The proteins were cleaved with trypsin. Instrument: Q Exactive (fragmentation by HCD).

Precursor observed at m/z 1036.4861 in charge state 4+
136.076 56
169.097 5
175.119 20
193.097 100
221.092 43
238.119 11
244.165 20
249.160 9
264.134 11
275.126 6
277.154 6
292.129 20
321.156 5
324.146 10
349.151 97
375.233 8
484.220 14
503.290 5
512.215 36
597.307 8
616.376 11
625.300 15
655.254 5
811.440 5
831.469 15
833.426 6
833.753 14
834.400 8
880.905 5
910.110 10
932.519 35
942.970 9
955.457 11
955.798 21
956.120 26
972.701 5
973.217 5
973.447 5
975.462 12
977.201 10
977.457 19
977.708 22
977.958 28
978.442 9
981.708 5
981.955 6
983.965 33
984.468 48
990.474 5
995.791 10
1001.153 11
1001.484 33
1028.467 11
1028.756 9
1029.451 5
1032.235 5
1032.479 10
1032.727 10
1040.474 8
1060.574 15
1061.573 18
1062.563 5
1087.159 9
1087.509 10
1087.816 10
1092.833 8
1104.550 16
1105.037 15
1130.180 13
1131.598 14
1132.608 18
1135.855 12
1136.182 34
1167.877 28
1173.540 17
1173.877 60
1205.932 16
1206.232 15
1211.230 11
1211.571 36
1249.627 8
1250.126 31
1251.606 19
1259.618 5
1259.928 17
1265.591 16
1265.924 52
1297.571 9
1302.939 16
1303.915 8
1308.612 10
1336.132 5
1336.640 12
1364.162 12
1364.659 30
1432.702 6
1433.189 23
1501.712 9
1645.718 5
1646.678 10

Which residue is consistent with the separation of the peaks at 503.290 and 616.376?
For a gap of 113.086, the match is leucine or isoleucine (L/I), with residue mass 113.084.

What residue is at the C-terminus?
Arginine, symbol R.

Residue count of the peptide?
Residues: 34.

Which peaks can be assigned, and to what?
* 175.119 = y1 +R
* 375.233 = y3 +SI
* 503.290 = y4 +Q
* 616.376 = y5 +I
* 831.469 = y7 +SQ
* 932.519 = y8 +T
* 1060.574 = y9 +Q
* 1131.598 = y10 +A
* 1249.627 = y20^2+
* 833.426 = y20^3+
* 1364.162 = y23^2+ +GGD
* 1432.702 = y24^2+ +H
* 955.457 = y24^3+
* 1001.153 = y25^3+ +H
* 1092.833 = y27^3+ +C(cam)D
* 1135.855 = y28^3+ +E
* 1173.540 = y29^3+ +L
* 1211.230 = y30^3+ +I
* 1265.591 = y31^3+ +Y
* 221.092 = b2 +GY
* 349.151 = b3 +Q
* 512.215 = b4 +Y
* 625.300 = b5 +I
* 1028.467 = b25^3+
* 193.097 = a2
* 321.156 = a3
* 484.220 = a4
* 597.307 = a5
* 1032.235 = parent-NH3^4+
* 136.076 = immonium Y
* 955.798 = y24^3+ isotope
* 1001.484 = y25^3+ isotope
* 1032.479 = parent-NH3^4+ isotope
* 1032.727 = parent-NH3^4+ 2nd isotope
* 1061.573 = y9 isotope
* 1132.608 = y10 isotope
* 1136.182 = y28^3+ isotope
* 1173.877 = y29^3+ isotope
* 1211.571 = y30^3+ isotope
* 1265.924 = y31^3+ isotope
* 1364.659 = y23^2+ isotope

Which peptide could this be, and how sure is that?
#1 GYQYILEC(cam)DHHGGDYKHWREWGSHAQTSQIQSIR (prob. 99%)

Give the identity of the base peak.
Identity of m/z 193.097: a2 - the first 2 residues (GY), charge 1+, minus CO.

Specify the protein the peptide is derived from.
Beta-crystallin A3 (CRYBA1, P05813), residues 178 to 211.